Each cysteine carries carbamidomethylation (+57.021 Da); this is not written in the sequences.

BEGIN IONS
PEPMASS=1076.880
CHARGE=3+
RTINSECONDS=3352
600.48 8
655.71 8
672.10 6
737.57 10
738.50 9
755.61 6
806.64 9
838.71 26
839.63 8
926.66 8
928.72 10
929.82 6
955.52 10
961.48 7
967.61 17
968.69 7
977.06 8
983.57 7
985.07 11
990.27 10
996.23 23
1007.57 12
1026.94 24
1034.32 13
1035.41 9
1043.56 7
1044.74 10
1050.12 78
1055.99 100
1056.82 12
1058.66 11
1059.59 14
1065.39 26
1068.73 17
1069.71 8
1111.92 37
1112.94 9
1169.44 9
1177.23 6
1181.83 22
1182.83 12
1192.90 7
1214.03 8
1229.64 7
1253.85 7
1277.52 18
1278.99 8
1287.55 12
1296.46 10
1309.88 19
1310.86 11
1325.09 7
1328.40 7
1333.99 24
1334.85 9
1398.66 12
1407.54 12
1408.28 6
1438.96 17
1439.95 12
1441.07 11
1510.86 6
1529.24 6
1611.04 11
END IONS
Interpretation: EM[Oxidation]ASKNSQDGISLIQTAEGALTETHAILQR - 0.99
PTMs: oxidation on M2; Molecular formula: C134H226N40O50S; Calculated monoisotopic mass: 3227.6092 Da; Bonds covered: 19 of 29; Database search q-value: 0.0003; Protein match: Flagellin (hag, P02968); Protein positions: 60-89; Measured neutral mass: 3227.618 Da; Order taken from the database: S4-K5, N6-Q8, G10-I11, S12-L13, I14-Q15, G19-A20, A26-I27, L28-R30
Fragment matches:
600.48: y5
737.57: y6 +H
838.71: y7 +T
967.61: y8 +E
1068.73: y9 +T
1181.83: y10 +L
1309.88: y12 +GA
655.71: y12 2+
1438.96: y13 +E
755.61: y14 2+ +A
1611.04: y15 +T
926.66: y17 2+ +IQ
1026.94: y19 2+ +SL
1111.92: y21 2+ +GI
1169.44: y22 2+ +D
1333.99: y25 2+ +NSQ
961.48: y27 3+ +SK
985.07: y28 3+ +A
1034.32: y29 3+ +M[Oxidation]
1007.57: b9
1407.54: b27 2+
839.63: y7 iso1
968.69: y8 iso1
1069.71: y9 iso1
1182.83: y10 iso1
1310.86: y12 iso1
1439.95: y13 iso1

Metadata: Sample source (organism): Bacillus subtilis subsp. subtilis str. 168. Conditions of this sample: strain: 168 trp+; material: cells (intracellular proteins); extract: Arg-C digest; method: LTQ Orbitrap Elite, CID. Which fragmentation method? CID. Low-resolution MS/MS; allow 0.5 m/z on fragment masses.